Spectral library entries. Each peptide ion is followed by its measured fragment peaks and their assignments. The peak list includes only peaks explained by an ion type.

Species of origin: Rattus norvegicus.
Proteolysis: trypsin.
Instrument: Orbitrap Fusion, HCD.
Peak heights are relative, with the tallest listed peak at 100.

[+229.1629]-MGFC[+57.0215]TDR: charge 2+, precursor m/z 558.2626
{120.08, 26%} imm F
{133.04, 15%} imm C(cam)
{158.09, 24%} y1-NH3
{175.12, 100%} y1
{217.08, 5%} int TD
{230.17, 98%} cleaved tag
{234.09, 6%} int C[+57.0215]T-CO
{262.09, 6%} int C[+57.0215]T
{273.12, 12%} y2-NH3
{290.15, 7%} y2
{308.11, 4%} int FC[+57.0215]
{333.22, 18%} a1
{359.10, 4%} int C[+57.0215]TD-H2O
{361.21, 19%} b1
{365.13, 9%} int GFC[+57.0215]
{374.17, 8%} y3-NH3
{377.11, 9%} int C[+57.0215]TD
{391.19, 8%} y3
{418.23, 54%} b2
{534.20, 10%} y4-NH3
{537.31, 38%} a3
{551.22, 7%} y4
{565.30, 44%} b3
{697.34, 19%} a4
{698.29, 6%} y5
{725.33, 16%} b4
{738.29, 3%} y6-NH3
{755.31, 19%} y6
{798.39, 6%} a5
{826.38, 3%} b5
{941.41, 12%} b6
Chance of being right: 0.99